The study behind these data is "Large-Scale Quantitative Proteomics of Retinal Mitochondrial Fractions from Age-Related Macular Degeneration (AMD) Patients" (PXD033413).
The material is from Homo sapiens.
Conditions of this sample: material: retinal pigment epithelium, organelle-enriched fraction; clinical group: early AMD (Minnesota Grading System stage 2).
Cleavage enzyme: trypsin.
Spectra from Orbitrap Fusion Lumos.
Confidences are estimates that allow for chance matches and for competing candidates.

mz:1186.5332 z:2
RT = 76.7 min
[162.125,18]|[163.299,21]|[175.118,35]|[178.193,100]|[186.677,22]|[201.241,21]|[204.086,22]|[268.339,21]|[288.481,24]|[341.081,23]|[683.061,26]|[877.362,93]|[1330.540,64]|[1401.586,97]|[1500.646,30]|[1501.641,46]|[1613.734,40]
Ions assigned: 1401.586 [y12], 877.362 [y7-H2O], 1330.540 [y11], 1501.641 [y13 M+1], 1613.734 [y14], 175.118 [y1], 1500.646 [y13]
Proposed peptide: LTESPC(cam)ALVASQYGWSGNM(ox)ER (0.90)
Mods: carbamidomethylation on C6 and oxidation on M19
Molecular formula: C100H154N28O35S2
Error: -2.3 ppm
Intensity explained: 58%
Cleavages seen: 5 of 20
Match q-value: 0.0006
Protein match: Endoplasmin (HSP90B1, P14625)
Taxon: Homo sapiens
Neutral mass: 2371.052 Da
Residues the ladder does not order: L1-A7, S11-E20